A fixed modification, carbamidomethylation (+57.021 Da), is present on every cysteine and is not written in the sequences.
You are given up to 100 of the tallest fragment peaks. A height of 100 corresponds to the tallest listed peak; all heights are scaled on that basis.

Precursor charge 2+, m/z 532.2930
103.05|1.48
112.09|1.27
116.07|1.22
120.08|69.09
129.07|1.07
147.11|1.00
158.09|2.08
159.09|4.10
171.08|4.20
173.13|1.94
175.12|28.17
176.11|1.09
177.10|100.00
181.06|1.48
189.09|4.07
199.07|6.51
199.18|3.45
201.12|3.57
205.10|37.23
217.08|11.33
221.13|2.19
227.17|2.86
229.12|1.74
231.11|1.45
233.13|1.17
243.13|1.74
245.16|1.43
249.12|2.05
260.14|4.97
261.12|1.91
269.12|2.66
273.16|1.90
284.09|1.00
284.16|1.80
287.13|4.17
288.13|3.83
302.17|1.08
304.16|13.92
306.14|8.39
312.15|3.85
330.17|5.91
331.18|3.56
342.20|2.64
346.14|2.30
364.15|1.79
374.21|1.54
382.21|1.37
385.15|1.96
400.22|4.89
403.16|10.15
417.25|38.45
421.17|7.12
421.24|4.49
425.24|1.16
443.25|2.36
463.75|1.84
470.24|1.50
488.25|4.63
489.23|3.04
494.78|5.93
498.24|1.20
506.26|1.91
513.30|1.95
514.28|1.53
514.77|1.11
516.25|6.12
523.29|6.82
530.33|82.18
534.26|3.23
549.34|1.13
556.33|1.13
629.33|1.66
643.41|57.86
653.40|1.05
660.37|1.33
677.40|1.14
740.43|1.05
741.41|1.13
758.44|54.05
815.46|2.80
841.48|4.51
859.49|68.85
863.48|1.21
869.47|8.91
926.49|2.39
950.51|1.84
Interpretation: GFTDILLER
Estimated probability: 0.99
Close rivals: none found
PTMs: none | Calculated mass: 1062.5710 Da | Backbone bonds with an ion: 7 of 8 | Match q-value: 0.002 | Neutral mass: 1062.571 Da | Specificity: one end was not made by the enzyme
Interpreted peaks:
175.12: y1
304.16: y2
417.25: y3
530.33: y4
643.41: y5
758.44: y6
859.49: y7
205.10: b2
306.14: b3
421.17: b4
534.26: b5
158.09: y1-NH3
287.13: y2-NH3
400.22: y3-NH3
513.30: y4-NH3
740.43: y6-H2O
741.41: y6-NH3
841.48: y7-H2O
421.24: y7-H2O^2
494.78: y8-H2O^2
288.13: b3-H2O
403.16: b4-H2O
516.25: b5-H2O
629.33: b6-H2O
177.10: a2
506.26: a5
523.29: precursor-H2O^2
189.09: int. TD-CO
199.07: int. TD-H2O
199.18: int. IL-CO
201.12: int. DI-CO
217.08: int. TD
221.13: int. FT-CO
227.17: int. IL
229.12: int. DI
231.11: int. FT-H2O
243.13: int. LE
249.12: int. FT
312.15: int. TDI-H2O
330.17: int. TDI
342.20: int. DIL
346.14: int. FTD-H2O
364.15: int. FTD
443.25: int. TDIL
112.09: Imm-R-NH3
120.08: Imm-F

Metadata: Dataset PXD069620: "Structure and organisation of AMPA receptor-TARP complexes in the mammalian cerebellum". Taxonomy: Sus scrofa domesticus. The sample: material: cerebellar synaptosome AMPA receptor complexes; treatment: GluA4 nanobody (Nb74) pull-down. Digestion enzyme: trypsin. Instrument = Q Exactive Plus; fragmentation = HCD.